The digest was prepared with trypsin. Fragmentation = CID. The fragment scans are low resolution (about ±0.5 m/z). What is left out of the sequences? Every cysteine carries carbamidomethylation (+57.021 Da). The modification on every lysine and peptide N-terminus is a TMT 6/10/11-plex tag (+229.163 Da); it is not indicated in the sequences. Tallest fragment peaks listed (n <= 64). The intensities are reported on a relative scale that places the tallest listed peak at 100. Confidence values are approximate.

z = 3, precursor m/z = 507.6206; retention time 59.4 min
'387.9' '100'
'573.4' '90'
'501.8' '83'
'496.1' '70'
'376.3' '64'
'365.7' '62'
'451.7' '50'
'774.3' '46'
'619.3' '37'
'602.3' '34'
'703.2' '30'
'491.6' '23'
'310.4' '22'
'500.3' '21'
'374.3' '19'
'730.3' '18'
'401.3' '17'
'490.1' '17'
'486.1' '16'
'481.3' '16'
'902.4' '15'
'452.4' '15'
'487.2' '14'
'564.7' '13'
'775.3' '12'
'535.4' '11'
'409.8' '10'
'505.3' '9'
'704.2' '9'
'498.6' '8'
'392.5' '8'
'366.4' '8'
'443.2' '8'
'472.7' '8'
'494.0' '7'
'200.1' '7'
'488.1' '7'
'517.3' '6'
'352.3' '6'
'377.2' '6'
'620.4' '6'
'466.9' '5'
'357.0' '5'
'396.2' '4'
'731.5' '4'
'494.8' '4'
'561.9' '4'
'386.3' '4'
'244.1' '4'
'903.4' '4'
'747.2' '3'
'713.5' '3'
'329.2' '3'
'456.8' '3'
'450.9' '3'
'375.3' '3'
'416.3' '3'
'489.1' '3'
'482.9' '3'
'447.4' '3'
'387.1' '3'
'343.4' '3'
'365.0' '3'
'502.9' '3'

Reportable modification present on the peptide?
Modifications to report: none.

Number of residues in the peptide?
9 residues.

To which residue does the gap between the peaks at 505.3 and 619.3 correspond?
gap=114.0; residue=asparagine (N); residue mass=114.0

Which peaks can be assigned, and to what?
310.4	y3^2+
352.3	b4^2+
374.3	y4^2+
376.3	y1
377.2	y1 iso1
387.9	b5^2+
409.8	y5^2+
416.3	b2
451.7	b6^2+
501.8	precursor-H2O^3+
505.3	y2
517.3	b3
573.4	b8^2+
619.3	y3
620.4	y3 iso1
703.2	b4
704.2	b4 iso1
730.3	y4-NH3
774.3	b5
775.3	b5 iso1
902.4	b6
903.4	b6 iso1

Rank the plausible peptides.
SVTWAQNEK
Match probability: 99%

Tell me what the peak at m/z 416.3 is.
The ion at m/z 416.3 is b2, corresponding to the first 2 residues (SV), charge 1+.

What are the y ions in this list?
y1, y2, y3, y4 and y5.

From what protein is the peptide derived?
Metabotropic glutamate receptor 5 (Grm5, Q3UVX5), residues 913 to 921.